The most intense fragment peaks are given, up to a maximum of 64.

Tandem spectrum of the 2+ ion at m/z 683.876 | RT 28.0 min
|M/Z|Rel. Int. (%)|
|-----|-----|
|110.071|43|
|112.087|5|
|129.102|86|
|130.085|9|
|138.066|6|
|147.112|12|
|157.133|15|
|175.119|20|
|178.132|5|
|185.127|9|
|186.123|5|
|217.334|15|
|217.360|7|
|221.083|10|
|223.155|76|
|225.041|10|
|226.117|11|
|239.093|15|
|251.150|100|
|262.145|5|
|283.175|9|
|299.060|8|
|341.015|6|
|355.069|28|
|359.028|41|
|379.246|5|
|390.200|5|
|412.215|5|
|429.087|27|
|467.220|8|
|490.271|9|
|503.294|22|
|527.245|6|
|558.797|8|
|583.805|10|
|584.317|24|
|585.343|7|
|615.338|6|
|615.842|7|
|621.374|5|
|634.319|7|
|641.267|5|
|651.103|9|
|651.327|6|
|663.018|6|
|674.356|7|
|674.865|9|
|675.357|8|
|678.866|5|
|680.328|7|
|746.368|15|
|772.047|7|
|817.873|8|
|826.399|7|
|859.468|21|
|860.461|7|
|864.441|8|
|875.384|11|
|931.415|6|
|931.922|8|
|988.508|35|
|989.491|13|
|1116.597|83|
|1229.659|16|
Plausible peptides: {"HLKEIQDLQSR": 0.99}
Formula: C58H99N19O19
Calculated mass: 1365.7365 Da
Share of listed intensity explained: 47%
Bonds covered: 7 of 10
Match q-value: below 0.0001
Organism: Mus musculus
Stretches of unproven order: Q6-D7, L8-S10
Assignments: b2 (251.150) | y9 (1116.597) | a2 (223.155) | immonium H (110.071) | y8 (988.508) | y4 (503.294) | y7 (859.468) | y1 (175.119) | y6 (746.368) | parent-H2O++ (674.865) | b4-H2O (490.271) | parent-NH3++ (675.357) | y9++ (558.797) | b7 (864.441) | y10++ M+1 (615.842) | y10++ (615.338) | b3 (379.246) | immonium R-NH3 (112.087) | b5 (621.374)

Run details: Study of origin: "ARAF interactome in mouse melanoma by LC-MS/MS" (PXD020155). Organism: Mus musculus. The sample: strain: NRAS-mutated mouse melanoma cells; material: cultured melanoma cells; medium: HAM F-12 with 10% fetal bovine serum; extract: anti-ARAF immunoprecipitation, on-bead tryptic digest. Peptides were produced with trypsin as the protease. The peptide ions were fragmented by HCD; the mass spectrometer was Q Exactive HF-X.